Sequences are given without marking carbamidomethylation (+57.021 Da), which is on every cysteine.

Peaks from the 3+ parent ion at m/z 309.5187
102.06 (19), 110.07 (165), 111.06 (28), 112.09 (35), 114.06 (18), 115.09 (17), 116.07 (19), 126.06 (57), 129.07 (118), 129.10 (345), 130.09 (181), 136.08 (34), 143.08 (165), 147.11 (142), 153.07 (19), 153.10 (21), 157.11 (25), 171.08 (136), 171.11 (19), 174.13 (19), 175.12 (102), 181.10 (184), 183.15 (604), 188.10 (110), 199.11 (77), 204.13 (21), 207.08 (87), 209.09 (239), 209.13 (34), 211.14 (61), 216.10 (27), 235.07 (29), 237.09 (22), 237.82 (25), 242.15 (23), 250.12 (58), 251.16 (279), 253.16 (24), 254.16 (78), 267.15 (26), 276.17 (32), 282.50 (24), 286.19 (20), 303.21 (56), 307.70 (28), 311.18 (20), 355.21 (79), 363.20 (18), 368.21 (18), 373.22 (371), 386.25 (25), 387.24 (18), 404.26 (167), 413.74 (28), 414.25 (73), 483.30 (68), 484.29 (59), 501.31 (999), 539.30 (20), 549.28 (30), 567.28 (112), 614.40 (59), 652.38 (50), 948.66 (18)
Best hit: NTPIPTRK 99%
Modifications: none
Elemental formula: C40H71N13O12
Error: -0.3 ppm
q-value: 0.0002
Protein match: Endoplasmic reticulum chaperone BiP (grp78, P78695)
Taxon: Neurospora crassa
Observed mass: 925.534 Da
Assignments:
102.06 19 ?
110.07 165 ?
111.06 28 ?
112.09 35 Imm-R-NH3
114.06 18 ?
115.09 17 ?
116.07 19 ?
126.06 57 ?
129.07 118 ?
129.10 345 y1-H2O
130.09 181 y1-NH3
136.08 34 ?
143.08 165 ?
147.11 142 y1
153.07 19 ?
153.10 21 ?
157.11 25 ?
171.08 136 ?
171.11 19 ?
174.13 19 ?
175.12 102 ?
181.10 184 ?
183.15 604 ?
188.10 110 a2
199.11 77 ?
204.13 21 ?
207.08 87 ?
209.09 239 ?
209.13 34 ?
211.14 61 ?
216.10 27 b2
235.07 29 ?
237.09 22 ?
237.82 25 y6^3+
242.15 23 y4-H2O^2+
250.12 58 ?
251.16 279 y4^2+
253.16 24 ?
254.16 78 ?
267.15 26 ?
276.17 32 ?
282.50 24 ?
286.19 20 y2-NH3
303.21 56 y2
307.70 28 y5^2+
311.18 20 ?
355.21 79 int(PTR)
363.20 18 ?
368.21 18 ?
373.22 371 ?
386.25 25 y3-H2O
387.24 18 y3-NH3
404.26 167 y3
413.74 28 ?
414.25 73 ?
483.30 68 y4-H2O
484.29 59 y4-NH3
501.31 999 y4
539.30 20 ?
549.28 30 ?
567.28 112 ?
614.40 59 y5
652.38 50 ?
948.66 18 ?

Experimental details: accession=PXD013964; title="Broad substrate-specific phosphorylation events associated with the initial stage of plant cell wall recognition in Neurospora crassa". This one is from Neurospora crassa. Recorded for this sample: strain: FGSC 2489; genotype: wild type; medium: Vogel's salts, pre-grown on 2% sucrose; treatment: glucomannodextrins; dose: 2 mM; time: 2 minute. Digestion protease: trypsin. MS/MS acquired on Q Exactive.